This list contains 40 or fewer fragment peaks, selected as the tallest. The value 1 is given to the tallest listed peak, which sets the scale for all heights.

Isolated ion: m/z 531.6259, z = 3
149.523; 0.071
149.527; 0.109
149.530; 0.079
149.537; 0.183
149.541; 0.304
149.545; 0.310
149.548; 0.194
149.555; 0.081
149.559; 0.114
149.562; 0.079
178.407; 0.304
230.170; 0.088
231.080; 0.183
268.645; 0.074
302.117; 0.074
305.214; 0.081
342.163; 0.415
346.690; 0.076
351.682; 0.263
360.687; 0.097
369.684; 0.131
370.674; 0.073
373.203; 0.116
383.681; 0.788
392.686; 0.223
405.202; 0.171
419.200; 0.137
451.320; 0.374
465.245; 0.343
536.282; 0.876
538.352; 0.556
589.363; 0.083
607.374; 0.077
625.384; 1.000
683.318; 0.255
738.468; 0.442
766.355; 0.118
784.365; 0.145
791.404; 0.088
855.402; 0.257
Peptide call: (+304.21)-C(+57.02)AM(+15.99)TALSSK(+304.21)
ID confidence: 0.99
Molecular formula: C54[13C]14H119N13[15N]4O21S2; Error: -0.0 ppm; Intensity explained: 49%; Backbone bonds with an ion: 8 of 8; Protein match: T-complex protein 1 subunit eta (CCT7, Q99832); Organism: Homo sapiens; Measured neutral mass: 1591.856 Da
Marked peaks:
625.384: y3
536.282: b2
538.352: y2
738.468: y4
451.320: y1
465.245: b1
855.402: b5
683.318: b3
784.365: b4
766.355: b4-H2O
791.404: b5-CH4SO
305.214: tag ion
607.374: y3-H2O

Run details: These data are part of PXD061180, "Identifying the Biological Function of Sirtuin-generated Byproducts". Taxonomy: Homo sapiens. The protease used was trypsin. Setup: Orbitrap Fusion Lumos, HCD.